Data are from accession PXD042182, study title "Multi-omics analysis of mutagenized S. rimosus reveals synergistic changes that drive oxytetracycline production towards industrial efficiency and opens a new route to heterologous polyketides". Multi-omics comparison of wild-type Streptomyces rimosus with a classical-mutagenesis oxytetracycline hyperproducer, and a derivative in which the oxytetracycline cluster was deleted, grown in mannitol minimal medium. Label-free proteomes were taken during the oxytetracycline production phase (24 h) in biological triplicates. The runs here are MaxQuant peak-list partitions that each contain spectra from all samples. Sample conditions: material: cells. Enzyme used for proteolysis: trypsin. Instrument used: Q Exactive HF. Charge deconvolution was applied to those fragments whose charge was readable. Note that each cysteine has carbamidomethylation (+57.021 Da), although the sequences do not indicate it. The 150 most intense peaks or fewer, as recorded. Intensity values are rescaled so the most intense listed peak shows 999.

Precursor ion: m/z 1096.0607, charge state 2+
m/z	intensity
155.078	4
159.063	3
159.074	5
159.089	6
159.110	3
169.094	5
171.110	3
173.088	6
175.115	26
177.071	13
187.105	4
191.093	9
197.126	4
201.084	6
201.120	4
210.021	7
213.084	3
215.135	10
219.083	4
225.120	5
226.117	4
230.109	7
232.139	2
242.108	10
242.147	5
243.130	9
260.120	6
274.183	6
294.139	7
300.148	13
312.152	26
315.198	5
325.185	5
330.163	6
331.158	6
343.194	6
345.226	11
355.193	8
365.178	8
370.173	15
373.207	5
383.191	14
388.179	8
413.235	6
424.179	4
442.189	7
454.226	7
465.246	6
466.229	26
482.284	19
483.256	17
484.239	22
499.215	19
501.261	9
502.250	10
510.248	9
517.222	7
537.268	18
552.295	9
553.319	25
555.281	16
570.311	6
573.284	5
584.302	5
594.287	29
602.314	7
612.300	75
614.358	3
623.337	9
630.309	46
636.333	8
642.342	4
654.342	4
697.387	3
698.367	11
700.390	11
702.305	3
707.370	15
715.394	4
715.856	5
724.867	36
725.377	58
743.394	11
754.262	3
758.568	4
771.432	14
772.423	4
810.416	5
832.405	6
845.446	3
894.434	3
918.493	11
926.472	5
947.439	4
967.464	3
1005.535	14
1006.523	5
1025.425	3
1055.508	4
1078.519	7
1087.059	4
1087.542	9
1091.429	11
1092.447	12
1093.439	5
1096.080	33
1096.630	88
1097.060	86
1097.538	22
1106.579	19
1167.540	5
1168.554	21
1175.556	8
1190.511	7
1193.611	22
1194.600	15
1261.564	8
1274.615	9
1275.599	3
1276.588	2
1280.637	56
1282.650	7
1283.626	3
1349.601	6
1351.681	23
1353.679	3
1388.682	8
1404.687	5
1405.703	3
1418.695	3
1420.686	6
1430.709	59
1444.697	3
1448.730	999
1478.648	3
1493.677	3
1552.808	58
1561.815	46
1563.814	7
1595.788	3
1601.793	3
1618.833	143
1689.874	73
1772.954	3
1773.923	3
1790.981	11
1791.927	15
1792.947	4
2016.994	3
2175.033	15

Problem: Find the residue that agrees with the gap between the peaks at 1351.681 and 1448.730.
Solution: With a residue mass of 97.053, proline (P) matches the gap of 97.049.

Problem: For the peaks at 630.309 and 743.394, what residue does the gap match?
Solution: The gap amounts to 113.085; the matching residue is leucine or isoleucine (L/I) at residue mass 113.084.

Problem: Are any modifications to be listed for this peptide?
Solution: No.

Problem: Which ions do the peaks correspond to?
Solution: 274.183: y(2) +VR | 345.226: y(3) +A | 482.284: y(4) +H | 553.319: y(5) +A | 700.390: y(6) +F | 771.432: y(7) +A | 918.493: y(8) +F | 1005.535: y(9) +S | 1106.579: y(10) +T | 1193.611: y(11) +S | 1280.637: y(12) +S | 1351.681: y(13) +A | 1448.730: y(14) +P | 724.867: y(14)(2+) | 1561.815: y(15) +L | 1618.833: y(16) +G | 1689.874: y(17) +A | 845.446: y(17)(2+) | 243.130: b(2) +EL | 330.163: b(3) +S | 502.250: b(5) +AT | 573.284: b(6) +A | 630.309: b(7) +G | 743.394: b(8) +L | 1420.686: b(15) | 2016.994: b(21) | 1430.709: y(14)-H2O | 715.856: y(14)-H2O(2+) | 1601.793: y(16)-NH3 | 225.120: b(2)-H2O | 312.152: b(3)-H2O | 383.191: b(4)-H2O | 484.239: b(5)-H2O | 555.281: b(6)-H2O | 612.300: b(7)-H2O | 725.377: b(8)-H2O | 602.314: a(7) | 1087.059: precursor-H2O(2+) | 1087.542: precursor-NH3(2+) | 373.207: internal LSAT

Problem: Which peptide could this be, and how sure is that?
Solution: ELSATAGLPASSTSFAFAHAVR, probability 0.99

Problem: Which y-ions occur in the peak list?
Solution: y2, y3, y4, y5, y6, y7, y8, y9, y10, y11, y12, y13, y14, y15, y16 and y17.

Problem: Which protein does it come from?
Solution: Arylmalonate decarboxylase (SRIMR7_26085, A0ABY3Z644), residues 94 to 115.